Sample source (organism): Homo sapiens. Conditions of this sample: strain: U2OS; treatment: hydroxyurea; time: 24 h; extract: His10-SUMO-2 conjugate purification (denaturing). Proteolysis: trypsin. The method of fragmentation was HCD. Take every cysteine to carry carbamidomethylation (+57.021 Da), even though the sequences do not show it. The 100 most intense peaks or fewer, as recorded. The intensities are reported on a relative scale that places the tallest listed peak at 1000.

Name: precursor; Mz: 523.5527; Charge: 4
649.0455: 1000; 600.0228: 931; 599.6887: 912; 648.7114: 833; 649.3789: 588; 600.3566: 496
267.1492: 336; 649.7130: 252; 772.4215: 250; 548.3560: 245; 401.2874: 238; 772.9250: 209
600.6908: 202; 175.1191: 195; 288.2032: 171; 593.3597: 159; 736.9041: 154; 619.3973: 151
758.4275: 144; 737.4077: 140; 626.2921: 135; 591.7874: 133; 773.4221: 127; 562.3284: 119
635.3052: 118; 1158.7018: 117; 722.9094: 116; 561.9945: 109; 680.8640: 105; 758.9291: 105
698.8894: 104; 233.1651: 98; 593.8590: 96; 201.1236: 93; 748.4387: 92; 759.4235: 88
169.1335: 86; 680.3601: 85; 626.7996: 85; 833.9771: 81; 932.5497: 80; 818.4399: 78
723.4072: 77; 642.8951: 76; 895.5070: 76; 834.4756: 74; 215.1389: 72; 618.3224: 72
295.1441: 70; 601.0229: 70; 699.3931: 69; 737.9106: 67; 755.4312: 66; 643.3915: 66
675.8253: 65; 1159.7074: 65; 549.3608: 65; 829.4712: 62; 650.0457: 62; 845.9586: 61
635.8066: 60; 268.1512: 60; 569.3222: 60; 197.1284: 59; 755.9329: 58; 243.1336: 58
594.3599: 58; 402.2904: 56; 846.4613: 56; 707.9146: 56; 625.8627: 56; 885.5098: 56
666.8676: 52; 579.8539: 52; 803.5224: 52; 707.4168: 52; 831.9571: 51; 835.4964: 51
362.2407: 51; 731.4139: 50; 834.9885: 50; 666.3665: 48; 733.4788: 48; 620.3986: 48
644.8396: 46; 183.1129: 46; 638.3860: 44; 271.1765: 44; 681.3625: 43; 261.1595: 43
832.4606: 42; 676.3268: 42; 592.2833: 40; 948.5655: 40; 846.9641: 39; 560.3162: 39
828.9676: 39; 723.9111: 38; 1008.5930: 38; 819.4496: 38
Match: FFLNREVPREALAFIIR
Posterior probability: 99%
Other contenders: none
Formula: C99H155N27O23
Intensity explained: 74%
Source protein: Pescadillo homolog (PES1, O00541)
Protein's organism: Homo sapiens
Observed mass: 2090.182 Da
Order not shown by the fragments: N4-R5, P8-R9
Peaks accounted for:
y(16)(3+)+i: 649.0455
y(15)(3+)+i: 600.0228
y(15)(3+): 599.6887
y(16)(3+): 648.7114
y(16)(3+)+2i: 649.3789
y(15)(3+)+2i: 600.3566
a(2): 267.1492
y(16)(3+)+3i: 649.7130
b(13)(2+): 772.4215
y(4): 548.3560
y(3): 401.2874
b(13)(2+)+i: 772.9250
y(15)(3+)+3i: 600.6908
y(1): 175.1191
y(2): 288.2032
y(10)(2+): 593.3597
b(12)(2+): 736.9041
y(5): 619.3973
b(12)(2+)+i: 737.4077
b(13)(2+)+2i: 773.4221
y(14)(3+)+i: 562.3284
y(14)(3+): 561.9945
b(11)(2+)+i: 680.8640
internal FL-CO: 233.1651
y(10)(2+)+i: 593.8590
internal VP-CO: 169.1335
b(11)(2+): 680.3601
y(14)-NH3(2+): 833.9771
y(8): 932.5497
y(11)(2+): 642.8951
y(14)-NH3(2+)+i: 834.4756
b(2): 295.1441
b(12)(2+)+2i: 737.9106
y(11)(2+)+i: 643.3915
y(4)+i: 549.3608
b(14)(2+): 845.9586
a(2)+i: 268.1512
internal VP: 197.1284
y(10)(2+)+2i: 594.3599
y(3)+i: 402.2904
b(14)(2+)+i: 846.4613
y(12)(2+)+i: 707.9146
y(7): 803.5224
y(12)(2+): 707.4168
y(5)+i: 620.3986
b(10)(2+): 644.8396
y(2)-NH3: 271.1765
b(11)(2+)+2i: 681.3625
internal FL: 261.1595
b(14)(2+)+2i: 846.9641